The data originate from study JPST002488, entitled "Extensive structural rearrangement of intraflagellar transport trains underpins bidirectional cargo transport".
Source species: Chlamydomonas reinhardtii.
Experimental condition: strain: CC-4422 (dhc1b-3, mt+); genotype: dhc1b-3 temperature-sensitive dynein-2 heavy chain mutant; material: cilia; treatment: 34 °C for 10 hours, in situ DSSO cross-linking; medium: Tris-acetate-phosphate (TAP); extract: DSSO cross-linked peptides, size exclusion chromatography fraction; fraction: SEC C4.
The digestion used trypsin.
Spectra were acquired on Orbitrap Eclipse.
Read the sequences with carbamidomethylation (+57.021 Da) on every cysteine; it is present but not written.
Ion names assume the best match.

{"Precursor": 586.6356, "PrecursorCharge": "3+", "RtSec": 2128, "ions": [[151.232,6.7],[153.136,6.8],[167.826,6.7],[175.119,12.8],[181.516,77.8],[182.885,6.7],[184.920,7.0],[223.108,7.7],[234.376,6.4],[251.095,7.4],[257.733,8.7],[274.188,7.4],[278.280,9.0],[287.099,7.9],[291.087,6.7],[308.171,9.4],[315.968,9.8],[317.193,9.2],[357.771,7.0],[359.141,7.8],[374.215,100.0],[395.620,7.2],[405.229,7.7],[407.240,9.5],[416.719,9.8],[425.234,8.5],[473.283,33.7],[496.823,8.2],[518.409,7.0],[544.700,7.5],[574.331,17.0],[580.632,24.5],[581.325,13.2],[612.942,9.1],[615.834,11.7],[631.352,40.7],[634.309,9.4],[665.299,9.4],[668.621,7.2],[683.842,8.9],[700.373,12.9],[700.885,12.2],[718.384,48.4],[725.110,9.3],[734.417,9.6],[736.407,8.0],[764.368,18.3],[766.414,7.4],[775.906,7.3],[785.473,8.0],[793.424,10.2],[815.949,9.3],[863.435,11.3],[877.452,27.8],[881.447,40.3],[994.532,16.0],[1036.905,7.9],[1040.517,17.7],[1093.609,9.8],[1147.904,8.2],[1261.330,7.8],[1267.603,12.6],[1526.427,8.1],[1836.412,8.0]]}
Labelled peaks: {"y4+": 374.215, "y8+": 718.384, "y7+": 631.352, "y9+": 881.447, "y5+": 473.283, "b9+": 877.452, "precursor-H2O+++": 580.632, "b8+": 764.368, "b10+": 1040.517, "y6+": 574.331, "y10+": 994.532, "y8-H2O+": 700.373, "y1+": 175.119, "b13-H2O+": 1267.603, "y14++": 700.885, "y12++": 615.834, "y9-H2O+": 863.435, "y16++": 793.424, "y11+": 1093.609, "int(GLHV)": 407.240, "int(GLH)": 308.171, "b7+": 665.299, "b13-H2O++": 634.309, "y3+": 317.193, "b14-H2O++": 683.842, "y15++": 736.407, "b3+": 287.099}
Peptide: GDNAGLHVIYSGTVGAAR - very high, 99%
PTMs: none
Molecular formula: C75H120N24O25
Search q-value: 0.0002
Source protein: Survival protein SurE-like phosphatase/nucleotidase domain-containing protein (CHLRE_10g436500v5, A8IGE2)
Species: Chlamydomonas reinhardtii
Order not shown by the fragments: G1-D2, G5-L6